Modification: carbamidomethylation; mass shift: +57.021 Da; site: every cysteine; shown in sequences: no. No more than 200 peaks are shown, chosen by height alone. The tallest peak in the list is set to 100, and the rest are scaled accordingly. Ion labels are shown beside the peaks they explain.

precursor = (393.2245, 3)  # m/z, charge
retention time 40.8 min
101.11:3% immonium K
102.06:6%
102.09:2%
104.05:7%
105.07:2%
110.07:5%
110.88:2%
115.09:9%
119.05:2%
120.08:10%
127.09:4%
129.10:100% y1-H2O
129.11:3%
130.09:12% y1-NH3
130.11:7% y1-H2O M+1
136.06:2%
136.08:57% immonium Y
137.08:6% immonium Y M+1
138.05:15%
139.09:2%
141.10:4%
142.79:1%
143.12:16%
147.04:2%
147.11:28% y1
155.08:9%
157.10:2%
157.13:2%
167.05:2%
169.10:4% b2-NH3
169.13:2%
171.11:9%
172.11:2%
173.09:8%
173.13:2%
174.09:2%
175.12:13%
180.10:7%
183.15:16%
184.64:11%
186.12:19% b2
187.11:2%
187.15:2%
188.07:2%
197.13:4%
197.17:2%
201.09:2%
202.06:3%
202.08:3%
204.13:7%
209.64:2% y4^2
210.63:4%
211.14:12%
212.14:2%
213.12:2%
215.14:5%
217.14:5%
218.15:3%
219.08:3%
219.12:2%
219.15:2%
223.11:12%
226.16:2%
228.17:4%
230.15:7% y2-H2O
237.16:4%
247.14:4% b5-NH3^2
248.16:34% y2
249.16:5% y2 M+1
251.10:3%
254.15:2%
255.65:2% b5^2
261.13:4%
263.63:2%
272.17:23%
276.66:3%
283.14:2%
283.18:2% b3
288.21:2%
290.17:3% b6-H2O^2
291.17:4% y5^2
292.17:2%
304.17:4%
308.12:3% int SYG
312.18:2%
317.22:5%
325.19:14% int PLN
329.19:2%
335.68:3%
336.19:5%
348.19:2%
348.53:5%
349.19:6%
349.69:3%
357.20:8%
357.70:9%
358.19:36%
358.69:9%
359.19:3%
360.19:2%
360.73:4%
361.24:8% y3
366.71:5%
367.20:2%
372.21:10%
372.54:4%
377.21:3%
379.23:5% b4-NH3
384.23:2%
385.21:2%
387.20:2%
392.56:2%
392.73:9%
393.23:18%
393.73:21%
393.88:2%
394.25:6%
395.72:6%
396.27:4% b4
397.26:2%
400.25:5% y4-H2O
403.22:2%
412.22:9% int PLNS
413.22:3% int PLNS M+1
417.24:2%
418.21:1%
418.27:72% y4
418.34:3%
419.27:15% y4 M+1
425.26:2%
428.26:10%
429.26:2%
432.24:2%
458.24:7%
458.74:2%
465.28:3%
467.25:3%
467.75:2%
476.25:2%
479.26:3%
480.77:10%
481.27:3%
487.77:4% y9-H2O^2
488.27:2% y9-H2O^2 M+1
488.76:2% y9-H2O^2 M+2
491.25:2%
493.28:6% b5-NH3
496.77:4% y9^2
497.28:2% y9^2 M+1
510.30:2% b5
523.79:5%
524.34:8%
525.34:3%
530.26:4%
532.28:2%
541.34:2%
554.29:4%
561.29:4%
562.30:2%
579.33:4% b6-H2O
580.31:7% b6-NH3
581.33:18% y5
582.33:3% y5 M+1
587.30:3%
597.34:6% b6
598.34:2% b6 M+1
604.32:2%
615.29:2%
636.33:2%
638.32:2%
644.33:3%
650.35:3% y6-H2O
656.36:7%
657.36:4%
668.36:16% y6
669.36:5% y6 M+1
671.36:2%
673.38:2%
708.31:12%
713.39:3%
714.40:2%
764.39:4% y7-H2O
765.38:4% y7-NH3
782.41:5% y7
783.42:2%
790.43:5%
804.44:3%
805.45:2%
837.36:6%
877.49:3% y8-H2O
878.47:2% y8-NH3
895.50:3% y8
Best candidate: GKPLNSYGLTK - very strong, 99%
Modifications: none
Chemical formula: C53H88N14O16
Monoisotopic mass: 1176.6503 Da
Cleavages seen: 9 of 10
Order not shown by the fragments: G1-K2

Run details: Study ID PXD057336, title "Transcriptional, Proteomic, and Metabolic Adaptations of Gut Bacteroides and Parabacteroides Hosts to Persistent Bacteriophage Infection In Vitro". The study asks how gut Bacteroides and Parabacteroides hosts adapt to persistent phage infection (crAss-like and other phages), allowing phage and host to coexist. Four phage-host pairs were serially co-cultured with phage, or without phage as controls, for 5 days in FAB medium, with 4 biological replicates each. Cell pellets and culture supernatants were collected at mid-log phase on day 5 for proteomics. Digest: trypsin. MS2 spectra: HCD, acquired on Orbitrap Exploris 480.